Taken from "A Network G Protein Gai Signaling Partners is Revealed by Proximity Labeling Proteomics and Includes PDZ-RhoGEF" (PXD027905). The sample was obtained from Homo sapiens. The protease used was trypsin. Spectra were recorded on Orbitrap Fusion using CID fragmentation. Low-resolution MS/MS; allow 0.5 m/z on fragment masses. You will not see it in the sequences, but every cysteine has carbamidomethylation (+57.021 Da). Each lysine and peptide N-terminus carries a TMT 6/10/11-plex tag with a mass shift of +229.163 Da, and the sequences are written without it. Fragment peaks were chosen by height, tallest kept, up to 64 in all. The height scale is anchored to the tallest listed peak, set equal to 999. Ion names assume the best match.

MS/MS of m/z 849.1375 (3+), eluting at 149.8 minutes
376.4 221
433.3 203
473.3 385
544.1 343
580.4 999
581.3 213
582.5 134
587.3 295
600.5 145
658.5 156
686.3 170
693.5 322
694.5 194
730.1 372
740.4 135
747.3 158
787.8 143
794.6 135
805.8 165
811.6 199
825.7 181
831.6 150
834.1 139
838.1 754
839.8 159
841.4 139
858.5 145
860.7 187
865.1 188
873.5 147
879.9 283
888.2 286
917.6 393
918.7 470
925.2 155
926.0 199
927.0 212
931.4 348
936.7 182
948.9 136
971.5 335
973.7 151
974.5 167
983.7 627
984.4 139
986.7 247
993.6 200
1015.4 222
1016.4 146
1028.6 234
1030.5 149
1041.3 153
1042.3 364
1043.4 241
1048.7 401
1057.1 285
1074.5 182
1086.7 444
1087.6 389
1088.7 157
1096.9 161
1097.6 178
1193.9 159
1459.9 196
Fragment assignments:
y1 +K 376.4
y2 +G 433.3
y3 +F 580.4
y4 +L 693.5
y6 +SH 917.6
y11^2 730.1
b14^2 858.5
b15^2 +H 927.0
b16^2 +L 983.7
b17^2 +F 1057.1
b7 or b16-18^2 974.5
y3 13C 581.3
Proposed peptide: ISGWTQ(deam)ALPDMVVSHLFGK (prob. 70%)
Measured neutral mass: 2544.391 Da